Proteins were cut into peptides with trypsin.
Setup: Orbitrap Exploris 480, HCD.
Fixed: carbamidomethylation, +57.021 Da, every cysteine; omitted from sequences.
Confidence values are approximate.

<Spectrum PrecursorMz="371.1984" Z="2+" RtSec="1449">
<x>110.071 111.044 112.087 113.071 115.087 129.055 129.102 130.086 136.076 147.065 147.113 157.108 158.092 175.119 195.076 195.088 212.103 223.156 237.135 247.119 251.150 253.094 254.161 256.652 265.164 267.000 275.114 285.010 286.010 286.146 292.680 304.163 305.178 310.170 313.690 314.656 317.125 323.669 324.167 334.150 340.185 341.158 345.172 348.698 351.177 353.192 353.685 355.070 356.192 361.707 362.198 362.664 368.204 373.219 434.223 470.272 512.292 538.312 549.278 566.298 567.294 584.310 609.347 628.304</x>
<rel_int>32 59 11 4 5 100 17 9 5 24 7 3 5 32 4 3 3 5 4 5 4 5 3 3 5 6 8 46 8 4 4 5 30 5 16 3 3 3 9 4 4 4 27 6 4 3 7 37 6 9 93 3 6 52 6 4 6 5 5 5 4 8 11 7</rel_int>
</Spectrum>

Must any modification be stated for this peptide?
The answer is no.

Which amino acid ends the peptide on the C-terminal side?
It is lysine (K).

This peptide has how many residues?
The peptide is 7 residues long.

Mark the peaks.
110.07 imm(H)
129.10 y_1-H2O
130.09 y_1-NH3
147.11 y_1
286.15 y_5^2+
314.66 y_6^2+
434.22 y_4
628.30 y_6

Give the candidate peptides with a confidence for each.
LGHTGEK (prob. 90%)